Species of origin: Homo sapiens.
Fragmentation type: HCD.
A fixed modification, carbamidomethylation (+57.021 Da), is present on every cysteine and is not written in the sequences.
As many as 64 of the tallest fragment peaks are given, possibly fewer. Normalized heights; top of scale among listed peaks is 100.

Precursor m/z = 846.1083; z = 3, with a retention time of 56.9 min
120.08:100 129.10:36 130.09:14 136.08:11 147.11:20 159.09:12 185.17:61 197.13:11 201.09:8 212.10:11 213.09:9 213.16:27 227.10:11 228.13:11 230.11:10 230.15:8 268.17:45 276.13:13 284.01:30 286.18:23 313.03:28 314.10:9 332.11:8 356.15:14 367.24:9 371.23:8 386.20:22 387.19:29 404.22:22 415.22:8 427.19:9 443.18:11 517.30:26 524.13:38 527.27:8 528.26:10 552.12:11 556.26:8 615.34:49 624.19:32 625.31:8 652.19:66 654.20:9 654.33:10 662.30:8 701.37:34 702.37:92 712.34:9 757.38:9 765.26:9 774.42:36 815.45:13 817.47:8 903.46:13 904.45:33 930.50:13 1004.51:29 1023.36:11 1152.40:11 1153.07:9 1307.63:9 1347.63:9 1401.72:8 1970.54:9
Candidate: LTKVFEIRTTDDLTEAWLQEK
Confidence in the match: 0.90
Other contenders: n/a
Calculated monoisotopic mass: 2535.3221 Da; Error: -7.5 ppm; Source protein: Glia maturation factor gamma (GMFG, O60234); Position in protein: 117-137; Organism: Homo sapiens; Neutral mass: 2535.303 Da
Fragment annotation: 120.08 (F immonium) | 129.10 (y1-18) | 130.09 (y1-17) | 147.11 (y1) | 159.09 (W immonium) | 197.13 (b2-18) | 314.10 (TDD-18 internal) | 332.11 (TDD internal) | 386.20 (y3-18) | 387.19 (y3-17) | 404.22 (y3) | 415.22 (LTEA internal) | 517.30 (y4) | 774.42 (y6) | 903.46 (y7) | 1004.51 (y8)